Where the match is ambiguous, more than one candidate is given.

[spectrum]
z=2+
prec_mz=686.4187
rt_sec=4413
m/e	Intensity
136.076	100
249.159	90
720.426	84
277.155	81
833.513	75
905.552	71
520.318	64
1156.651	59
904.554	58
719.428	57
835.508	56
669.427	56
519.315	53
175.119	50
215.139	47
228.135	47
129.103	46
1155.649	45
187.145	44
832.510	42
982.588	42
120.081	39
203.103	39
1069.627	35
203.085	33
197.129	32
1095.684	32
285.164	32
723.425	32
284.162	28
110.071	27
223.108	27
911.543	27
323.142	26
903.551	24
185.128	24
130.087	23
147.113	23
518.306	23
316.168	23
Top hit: IYIAIEPAQLLK
Estimated confidence: good
Modifications: none | Formula: C66H110N14O17 | Monoisotopic mass: 1370.8173 Da | Mass error: +4.0 ppm | Explained intensity: 29% | Protein: Tensin 3 (TNS3, A0A3Q1MGZ2) | Protein positions: 457-468 | Precursor neutral mass: 1370.823 Da
Matched peaks: y1 = 147.113; y6 = 669.427; y8 = 911.543; y9 = 982.588; y10 = 1095.684; b2 = 277.155; y1-H2O = 129.103; y1-NH3 = 130.087; a2 = 249.159; immonium Y = 136.076

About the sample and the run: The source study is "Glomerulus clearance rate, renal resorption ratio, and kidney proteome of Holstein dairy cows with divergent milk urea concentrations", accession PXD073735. Derived from Bos taurus. Sample conditions: strain: German Holstein; material: kidney cortex and medulla; medium: total mixed ration, 15% crude protein. Proteins were proteolysed with trypsin. Acquired on Q Exactive HF.